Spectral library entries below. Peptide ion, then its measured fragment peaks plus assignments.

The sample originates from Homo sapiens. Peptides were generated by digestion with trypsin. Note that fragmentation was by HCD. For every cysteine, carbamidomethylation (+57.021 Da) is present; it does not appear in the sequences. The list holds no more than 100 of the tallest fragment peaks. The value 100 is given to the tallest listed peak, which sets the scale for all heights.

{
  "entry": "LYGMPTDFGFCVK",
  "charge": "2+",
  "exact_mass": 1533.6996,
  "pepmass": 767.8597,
  "x": [101.071, 104.053, 110.072, 113.071, 120.081, 129.102, 130.086, 136.076, 141.103, 147.113, 169.097, 171.113, 173.129, 175.120, 183.150, 185.164, 197.128, 199.108, 201.123, 211.144, 213.160, 215.139, 221.094, 221.129, 226.119, 227.103, 229.118, 240.134, 246.182, 248.160, 249.123, 249.160, 272.161, 277.155, 287.175, 314.137, 315.170, 320.161, 334.176, 344.127, 352.131, 353.217, 356.147, 361.244, 389.220, 390.218, 406.211, 415.164, 427.180, 437.221, 460.314, 461.207, 469.230, 518.222, 529.276, 535.752, 537.313, 553.279, 591.351, 600.323, 609.327, 610.300, 637.292, 644.843, 645.349, 662.388, 665.293, 706.440, 707.425, 742.439, 744.877, 749.426, 750.417, 757.371, 758.365, 773.417, 818.406, 825.323, 855.522, 857.409, 862.508, 872.396, 886.497, 899.407, 970.487, 973.436, 991.555, 1012.474, 1030.520, 1052.474, 1070.499, 1093.457, 1107.535, 1120.599, 1121.583, 1201.538, 1217.646, 1258.563, 1288.672, 1421.619],
  "intensity": [5, 8, 2, 2, 15, 9, 5, 47, 5, 12, 6, 5, 3, 3, 4, 6, 3, 11, 4, 2, 3, 3, 6, 31, 2, 11, 3, 5, 2, 5, 33, 41, 4, 20, 4, 8, 5, 7, 100, 3, 3, 2, 11, 3, 17, 2, 10, 2, 2, 4, 3, 4, 4, 2, 2, 20, 3, 4, 3, 2, 29, 12, 3, 5, 7, 3, 3, 5, 3, 4, 2, 13, 5, 16, 7, 8, 3, 4, 5, 3, 6, 9, 2, 4, 3, 7, 11, 4, 2, 4, 77, 3, 3, 7, 4, 3, 22, 19, 5, 3],
  "assignment": ["", "imm. M", "", "", "imm. F", "y1-H2O", "y1-NH3", "imm. Y", "", "y1", "", "PT-CO internal", "", "", "", "", "", "PT internal", "", "", "", "", "", "", "", "", "", "", "y2", "", "", "a2", "", "b2", "", "PTD internal", "", "", "b3", "", "YGM internal", "", "", "", "", "", "y3", "", "", "", "", "PTDF internal", "", "PTDFG internal", "", "y9 2+", "", "y4", "", "", "", "y5", "", "", "", "", "PTDFGF internal", "", "", "", "", "", "", "y6", "", "", "", "", "", "", "", "y7", "", "", "", "y8", "", "", "", "", "y9", "", "", "", "", "y10", "", "y11", "", "y12"]
}
Posterior probability: 0.99

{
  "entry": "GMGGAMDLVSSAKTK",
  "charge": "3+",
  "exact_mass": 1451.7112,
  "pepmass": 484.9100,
  "x": [113.072, 120.082, 129.103, 130.088, 141.067, 147.114, 161.076, 175.091, 175.121, 185.167, 186.089, 187.109, 189.071, 200.141, 201.125, 213.162, 218.151, 228.099, 229.120, 230.152, 241.131, 246.093, 247.077, 248.163, 256.132, 287.174, 289.134, 298.154, 301.116, 301.150, 305.184, 311.184, 317.131, 318.115, 322.191, 327.169, 328.188, 338.148, 360.161, 374.152, 374.202, 375.136, 376.259, 378.644, 388.229, 392.217, 413.220, 414.149, 414.197, 432.155, 445.002, 447.296, 453.979, 455.969, 465.968, 469.244, 473.275, 474.776, 475.254, 476.240, 491.287, 496.998, 500.222, 502.249, 512.233, 515.325, 517.249, 530.246, 532.260, 534.330, 540.299, 545.242, 574.325, 575.306, 575.814, 585.289, 602.197, 603.294, 604.384, 605.375, 611.367, 616.319, 619.302, 620.219, 621.361, 623.831, 632.837, 657.307, 702.418, 715.300, 719.398, 720.425, 734.336, 785.360, 833.521, 849.368, 856.393, 948.544, 962.451, 1079.575],
  "intensity": [100, 6, 35, 6, 10, 14, 51, 4, 3, 5, 21, 2, 17, 5, 12, 2, 8, 2, 8, 6, 12, 3, 13, 9, 2, 5, 2, 5, 7, 4, 12, 3, 5, 7, 2, 4, 2, 2, 5, 6, 6, 4, 7, 6, 2, 41, 2, 8, 2, 9, 2, 7, 10, 2, 2, 2, 4, 2, 5, 4, 45, 12, 4, 5, 2, 5, 4, 2, 5, 14, 9, 6, 2, 2, 4, 6, 3, 27, 17, 5, 5, 2, 5, 2, 68, 2, 28, 5, 3, 5, 37, 43, 2, 4, 20, 15, 2, 27, 4, 6],
  "assignment": ["", "", "y1-H2O", "y1-NH3", "", "y1", "a2", "", "", "", "GGA internal", "", "b2", "", "", "", "", "", "", "y2-H2O", "", "b3", "", "y2", "", "SAK internal", "", "", "", "", "", "y6 2+", "MGGA internal", "AMD internal", "", "", "DLV internal", "", "MDL internal", "b5", "", "GAMD internal", "y3", "", "", "", "", "", "", "", "", "y4", "", "", "", "", "", "y9 2+", "", "", "", "", "", "", "", "", "", "", "", "y5", "y10 2+", "", "", "", "y11 2+", "", "", "b13 2+", "", "", "", "", "", "b7", "y6", "y13-H2O 2+", "y13 2+", "", "y7-H2O", "b8-H2O", "", "y7", "", "", "y8", "", "", "y9", "", "y10"]
}
Posterior probability: 0.90

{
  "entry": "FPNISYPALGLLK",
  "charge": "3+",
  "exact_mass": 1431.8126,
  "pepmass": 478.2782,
  "x": [120.081, 129.103, 130.086, 133.834, 136.076, 138.802, 141.102, 144.064, 147.113, 154.123, 169.099, 171.114, 171.150, 173.866, 175.118, 179.111, 180.728, 184.107, 190.745, 212.103, 249.852, 260.197, 261.110, 284.197, 290.713, 307.238, 325.187, 339.204, 356.241, 359.171, 394.208, 412.220, 428.195, 430.302, 452.283, 454.974, 465.952, 495.833, 541.279, 543.387, 559.286, 565.371, 597.561, 614.423, 632.373, 704.342, 705.327, 711.481, 722.345, 1217.775, 1311.935, 1387.897],
  "intensity": [15, 14, 6, 5, 100, 4, 15, 12, 16, 31, 23, 7, 6, 5, 6, 4, 5, 6, 5, 43, 6, 26, 7, 12, 7, 40, 32, 13, 60, 9, 10, 11, 10, 47, 26, 87, 16, 83, 31, 55, 30, 10, 9, 62, 15, 27, 9, 85, 31, 10, 10, 10],
  "assignment": ["imm. F", "y1-H2O", "y1-NH3", "", "imm. Y", "", "PA-CO internal", "", "y1", "", "PA internal", "LG internal", "", "", "", "", "", "PN-CO internal", "", "PN internal", "", "y2", "", "LGL internal", "", "", "PNI internal", "PALG internal", "y7 2+", "b3", "", "PNIS internal", "", "y4", "PALGL internal", "", "", "", "b5-H2O", "y5", "b5", "PALGLL internal", "", "y6", "", "b6-H2O", "b6-NH3", "y7", "b6", "", "", ""]
}
Posterior probability: 0.99

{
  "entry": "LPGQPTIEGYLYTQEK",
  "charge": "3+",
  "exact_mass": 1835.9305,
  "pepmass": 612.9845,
  "x": [101.071, 102.055, 104.053, 119.050, 119.073, 120.081, 129.066, 129.103, 130.086, 131.050, 136.076, 147.113, 159.077, 171.113, 173.129, 175.119, 185.165, 187.144, 193.097, 197.129, 199.108, 201.087, 201.124, 205.064, 215.139, 221.092, 230.114, 235.107, 240.097, 243.134, 244.094, 249.160, 254.150, 258.144, 263.103, 276.157, 277.155, 283.141, 286.149, 288.661, 291.166, 294.183, 318.148, 334.176, 359.156, 375.168, 386.126, 386.204, 387.189, 391.211, 396.224, 401.637, 404.209, 418.730, 422.152, 441.234, 463.226, 505.263, 510.879, 522.216, 523.680, 532.687, 572.265, 576.316, 577.310, 582.304, 587.333, 590.307, 594.326, 605.328, 611.342, 642.302, 644.351, 650.311, 668.326, 689.395, 701.367, 707.411, 720.354, 721.349, 722.362, 745.397, 774.406, 781.411, 817.403, 836.441, 849.398, 875.472, 876.462, 893.476, 908.493, 910.434, 944.481, 980.547, 1001.497, 1003.494, 1023.514, 1038.519, 1056.537, 1130.528],
  "intensity": [14, 21, 4, 6, 4, 40, 12, 16, 9, 4, 100, 16, 4, 4, 18, 8, 4, 5, 10, 8, 4, 4, 5, 5, 16, 5, 6, 6, 4, 6, 7, 11, 4, 7, 7, 9, 6, 15, 4, 4, 7, 4, 9, 4, 4, 5, 6, 7, 10, 4, 13, 8, 8, 4, 5, 4, 4, 37, 4, 4, 7, 16, 4, 13, 5, 7, 6, 4, 18, 11, 4, 4, 15, 8, 69, 5, 7, 15, 14, 4, 6, 9, 3, 33, 4, 6, 5, 6, 4, 23, 4, 24, 6, 7, 15, 4, 5, 4, 15, 5],
  "assignment": ["imm. Q", "imm. E", "", "", "", "", "", "y1-H2O", "y1-NH3", "", "imm. Y", "y1", "", "PT-CO internal", "", "", "", "TI-CO internal", "GY-CO internal", "TI-H2O internal", "PT internal", "", "", "", "TI internal", "GY internal", "TQ internal", "", "", "IE internal", "", "YL-CO internal", "", "y2-H2O", "", "y2", "YL internal", "PGQ internal", "", "", "", "", "", "GYL internal", "TQE internal", "", "", "y3-H2O", "y3-NH3", "y6 2+", "b4", "", "", "", "", "PTIE internal", "", "y4", "", "", "", "", "", "b6-H2O", "", "", "", "", "b6", "", "", "", "", "y5-H2O", "y5", "b7-H2O", "", "b7", "", "", "", "", "", "y6", "", "", "", "b9-H2O", "", "b9", "", "", "y7", "", "y8", "", "", "b10-H2O", "b10", "y9"]
}
Posterior probability: 0.98

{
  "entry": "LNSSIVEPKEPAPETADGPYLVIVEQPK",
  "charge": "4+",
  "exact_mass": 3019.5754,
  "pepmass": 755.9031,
  "x": [101.071, 120.081, 129.102, 130.087, 136.076, 141.103, 147.113, 155.082, 169.097, 173.129, 175.119, 181.097, 183.113, 185.165, 187.145, 199.108, 200.140, 201.124, 209.093, 213.160, 226.119, 226.155, 227.103, 228.110, 228.135, 233.128, 244.165, 246.127, 270.145, 272.160, 274.122, 297.156, 298.138, 306.144, 315.167, 355.200, 372.225, 377.182, 384.188, 397.207, 402.179, 407.706, 408.207, 456.249, 497.276, 501.269, 515.287, 523.282, 533.222, 557.267, 600.336, 602.334, 610.330, 615.823, 616.344, 641.812, 652.334, 713.420, 719.312, 725.378, 729.433, 730.427, 743.390, 762.239, 765.398, 812.489, 814.403, 830.477, 831.344, 832.480, 858.436, 900.944, 901.458, 905.448, 909.943, 911.479, 918.455, 921.442, 925.583, 928.446, 929.546, 939.446, 972.528, 981.401, 982.391, 985.471, 987.462, 994.536, 1020.510, 1021.517, 1035.004, 1039.511, 1048.519, 1069.453, 1093.504, 1200.622, 1229.628, 1236.558, 1265.668, 1357.700],
  "intensity": [20, 34, 28, 12, 51, 15, 28, 14, 17, 37, 17, 6, 12, 36, 13, 20, 11, 35, 13, 27, 15, 16, 49, 8, 31, 21, 58, 24, 6, 6, 11, 16, 26, 10, 10, 20, 12, 10, 11, 11, 26, 14, 16, 30, 11, 39, 8, 18, 12, 6, 89, 12, 41, 9, 21, 10, 10, 100, 12, 6, 20, 11, 10, 11, 11, 70, 44, 50, 10, 6, 6, 17, 6, 12, 6, 13, 32, 18, 18, 10, 44, 39, 20, 6, 10, 29, 10, 13, 11, 12, 6, 13, 17, 11, 17, 6, 13, 16, 25, 11],
  "assignment": ["imm. Q", "", "y1-H2O", "y1-NH3", "imm. Y", "", "y1", "", "", "", "", "", "", "", "", "", "a2", "", "", "", "", "y2-H2O", "", "", "b2", "", "y2", "", "", "", "", "b3-H2O", "b3-NH3", "", "b3", "y3-NH3", "y3", "", "b4-H2O", "", "", "", "", "", "b5-H2O", "y4", "b5", "", "", "", "y5", "", "", "", "", "", "", "y6", "", "b7-H2O", "", "", "b7", "", "", "y7", "", "", "", "", "", "", "", "", "b18-NH3 2+", "", "b18 2+", "", "y8", "", "", "", "", "", "", "", "", "", "", "", "", "b20-H2O 2+", "b20 2+", "", "", "", "", "", "b12", ""]
}
Posterior probability: 0.99

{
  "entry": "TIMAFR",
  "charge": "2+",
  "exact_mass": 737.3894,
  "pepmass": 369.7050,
  "x": [120.082, 142.124, 143.119, 158.094, 169.135, 175.092, 175.120, 187.146, 190.099, 191.120, 203.087, 215.141, 217.139, 219.114, 305.164, 322.191, 350.156, 376.201, 393.228, 507.244, 524.270, 637.355],
  "intensity": [4, 5, 4, 2, 2, 1, 11, 89, 3, 1, 3, 10, 1, 1, 9, 3, 1, 3, 14, 4, 100, 4],
  "assignment": ["imm. F", "", "", "y1-NH3", "", "MA-CO internal", "y1", "a2", "", "AF-CO internal", "MA internal", "b2", "", "AF internal", "y2-NH3", "y2", "MAF internal", "y3-NH3", "y3", "y4-NH3", "y4", "y5"]
}
Posterior probability: 0.99